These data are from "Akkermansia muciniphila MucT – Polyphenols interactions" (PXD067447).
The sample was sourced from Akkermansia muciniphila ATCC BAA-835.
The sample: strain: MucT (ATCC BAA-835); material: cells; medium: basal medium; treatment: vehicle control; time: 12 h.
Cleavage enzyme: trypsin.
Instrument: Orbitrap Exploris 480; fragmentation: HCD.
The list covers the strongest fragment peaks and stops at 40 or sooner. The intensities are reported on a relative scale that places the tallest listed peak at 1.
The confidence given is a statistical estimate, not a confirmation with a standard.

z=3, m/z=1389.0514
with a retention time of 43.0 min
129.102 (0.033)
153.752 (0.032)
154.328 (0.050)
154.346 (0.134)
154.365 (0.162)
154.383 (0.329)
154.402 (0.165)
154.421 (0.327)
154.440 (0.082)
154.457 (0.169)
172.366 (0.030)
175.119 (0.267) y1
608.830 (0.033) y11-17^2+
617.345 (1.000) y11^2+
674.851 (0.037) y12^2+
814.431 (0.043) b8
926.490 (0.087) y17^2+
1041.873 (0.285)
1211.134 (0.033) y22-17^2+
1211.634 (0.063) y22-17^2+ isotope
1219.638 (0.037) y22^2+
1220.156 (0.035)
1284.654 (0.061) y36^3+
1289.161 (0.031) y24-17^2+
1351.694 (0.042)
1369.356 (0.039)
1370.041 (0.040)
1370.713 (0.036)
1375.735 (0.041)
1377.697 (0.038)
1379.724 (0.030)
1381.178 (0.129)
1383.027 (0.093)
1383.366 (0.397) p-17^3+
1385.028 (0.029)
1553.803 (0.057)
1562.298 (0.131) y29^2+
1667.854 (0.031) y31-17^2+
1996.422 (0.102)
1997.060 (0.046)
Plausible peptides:
* LAEVSSNIIDQCVAQGVPFGREYGGLLDNRSFGGAQLKR (confidence 0.60)
* something unlisted (confidence 0.40)